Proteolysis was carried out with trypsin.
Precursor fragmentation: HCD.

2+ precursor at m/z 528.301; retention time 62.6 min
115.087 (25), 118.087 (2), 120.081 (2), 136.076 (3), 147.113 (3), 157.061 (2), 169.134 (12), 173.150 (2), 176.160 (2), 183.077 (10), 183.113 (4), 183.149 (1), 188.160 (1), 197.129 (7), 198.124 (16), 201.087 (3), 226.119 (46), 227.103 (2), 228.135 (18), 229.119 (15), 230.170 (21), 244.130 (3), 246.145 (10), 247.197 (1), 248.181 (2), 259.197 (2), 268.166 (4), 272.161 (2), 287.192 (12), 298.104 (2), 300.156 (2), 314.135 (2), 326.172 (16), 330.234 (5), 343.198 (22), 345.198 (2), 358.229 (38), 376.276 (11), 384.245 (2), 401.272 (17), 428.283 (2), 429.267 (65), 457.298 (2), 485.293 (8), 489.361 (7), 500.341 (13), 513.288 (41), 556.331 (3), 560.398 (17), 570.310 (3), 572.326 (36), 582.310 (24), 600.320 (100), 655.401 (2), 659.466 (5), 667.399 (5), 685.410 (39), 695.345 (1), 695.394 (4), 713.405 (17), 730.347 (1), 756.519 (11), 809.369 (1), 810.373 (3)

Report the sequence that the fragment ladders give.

A neutral mass of 1054.587 Da follows from the precursor at m/z 528.301 with charge 2+.

y fragments, read from the C-terminus, starting with one water and one proton (19.018):
y1 118.087: +99.069 = V
y2 246.145: +128.058 = Q
y3 343.198: +97.053 = P
Delta (MH+ - last y): 712.40 = a gap, not read here

b ions in order from the N-terminus, measured from a proton (1.007):
b1 287.192: +286.185 = G with the terminal +229.16
b2 384.245: +97.053 = P
b3 513.288: +129.043 = E
b4 600.320: +87.032 = S
b5 713.405: +113.085 = L/I
Last b ion to MH+ minus water: 324.18 = a gap, not read here

This spectrum was matched to [TMT6plex]-GPESIPQV, which has a computed mass of 1054.586 Da. Note that the steps do not separate L from I.

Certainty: confident, 99%
Peaks accounted for: y(1) (118.087) | y(2)-H2O (228.135) | y(2)-NH3 (229.119) | intact tag (230.170) | y(2) (246.145) | a(1) (259.197) | b(1) (287.192) | int. PES (314.135) | y(3)-NH3 (326.172) | y(3) (343.198) | b(2) (384.245) | a(3) (485.293) | b(3) (513.288) | a(4) (572.326) | b(4)-H2O (582.310) | b(4) (600.320) | a(5) (685.410) | b(5)-H2O (695.394) | b(5) (713.405)